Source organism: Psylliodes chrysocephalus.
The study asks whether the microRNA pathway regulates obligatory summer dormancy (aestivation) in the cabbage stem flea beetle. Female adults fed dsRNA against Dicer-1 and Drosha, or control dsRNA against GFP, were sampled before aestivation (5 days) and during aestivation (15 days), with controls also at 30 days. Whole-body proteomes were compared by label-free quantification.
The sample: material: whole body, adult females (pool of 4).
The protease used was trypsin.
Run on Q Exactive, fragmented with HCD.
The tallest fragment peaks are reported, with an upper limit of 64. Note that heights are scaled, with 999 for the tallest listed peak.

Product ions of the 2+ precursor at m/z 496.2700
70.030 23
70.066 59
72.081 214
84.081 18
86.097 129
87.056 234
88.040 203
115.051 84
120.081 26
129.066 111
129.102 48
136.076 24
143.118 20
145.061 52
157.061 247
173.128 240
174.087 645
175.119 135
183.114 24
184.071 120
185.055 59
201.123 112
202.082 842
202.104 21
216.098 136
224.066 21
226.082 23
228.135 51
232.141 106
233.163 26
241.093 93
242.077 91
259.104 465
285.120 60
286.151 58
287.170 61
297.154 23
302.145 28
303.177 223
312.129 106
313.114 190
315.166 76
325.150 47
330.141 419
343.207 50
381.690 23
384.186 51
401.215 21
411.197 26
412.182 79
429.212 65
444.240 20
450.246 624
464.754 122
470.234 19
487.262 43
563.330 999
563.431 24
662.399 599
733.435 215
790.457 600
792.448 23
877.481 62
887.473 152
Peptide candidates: {"NSGAVLFAGR": "confident"}
Modifications: none
Theoretical neutral mass: 990.5247 Da
Error: +0.8 ppm
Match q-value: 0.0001
Organism: Psylliodes chrysocephalus
Observed mass: 990.525 Da
Order not shown by the fragments: none
Marked peaks:
imm. V: 72.081
imm. L/I: 86.097
a1: 87.056
imm. F: 120.081
int GA: 129.066
int SG: 145.061
a2: 174.087
y1: 175.119
b2-H2O: 184.071
b2-NH3: 185.055
b2: 202.082
int SGA: 216.098
int GAV: 228.135
y2: 232.141
b3-H2O: 241.093
b3-NH3: 242.077
b3: 259.104
y3-NH3: 286.151
a4: 302.145
y3: 303.177
b4-H2O: 312.129
b4-NH3: 313.114
int SGAV: 315.166
b4: 330.141
a5: 401.215
b5-H2O: 411.197
b5-NH3: 412.182
b5: 429.212
y4: 450.246
prec-H2O++: 487.262
y5: 563.330
y6: 662.399
y7: 733.435
y8: 790.457
y9: 877.481